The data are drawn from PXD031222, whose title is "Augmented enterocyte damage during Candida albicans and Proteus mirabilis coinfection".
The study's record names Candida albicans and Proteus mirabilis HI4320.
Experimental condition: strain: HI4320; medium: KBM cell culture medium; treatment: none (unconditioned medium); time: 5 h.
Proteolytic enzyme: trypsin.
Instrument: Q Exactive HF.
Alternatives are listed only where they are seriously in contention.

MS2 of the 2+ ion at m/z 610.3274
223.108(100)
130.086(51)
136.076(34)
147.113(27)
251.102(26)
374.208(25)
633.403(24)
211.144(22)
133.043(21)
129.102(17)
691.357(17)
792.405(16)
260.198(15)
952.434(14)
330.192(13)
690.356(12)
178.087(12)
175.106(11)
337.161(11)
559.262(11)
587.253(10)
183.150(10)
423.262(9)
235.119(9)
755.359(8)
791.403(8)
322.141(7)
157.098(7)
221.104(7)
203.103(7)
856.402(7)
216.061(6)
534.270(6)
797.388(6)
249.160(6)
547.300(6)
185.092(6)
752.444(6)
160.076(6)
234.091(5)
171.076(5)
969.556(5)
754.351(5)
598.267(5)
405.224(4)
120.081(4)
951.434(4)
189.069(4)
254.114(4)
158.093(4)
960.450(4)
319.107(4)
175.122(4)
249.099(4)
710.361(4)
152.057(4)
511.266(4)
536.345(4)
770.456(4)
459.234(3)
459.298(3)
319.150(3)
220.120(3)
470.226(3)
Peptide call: SYAQHPLYIK
Conf.: 99%
Other possibilities: none
PTMs: none; Molecular formula: C58H86N14O15; Theoretical neutral mass: 1218.6397 Da; Mass error: +0.4 ppm; Bonds covered: 8 of 9; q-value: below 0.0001; Protein match: Ferrochelatase (hemH, B4F1Q1); Protein's organism: Proteus mirabilis; Residues the ladder does not order: S1-Y2
Assigned peaks:
147.113	y1+
260.198	y2+
423.262	y3+
536.345	y4+
633.403	y5+
770.456	y6+
969.556	y8+
251.102	b2+
322.141	b3+
587.253	b5+
797.388	b7+
960.450	b8+
129.102	y1-H2O+
130.086	y1-NH3+
223.108	a2+
559.262	a5+
183.150	int PL-CO
211.144	int PL
235.119	int HP
337.161	int AQH
374.208	int PLY
511.266	int HPLY
136.076	imm(Y)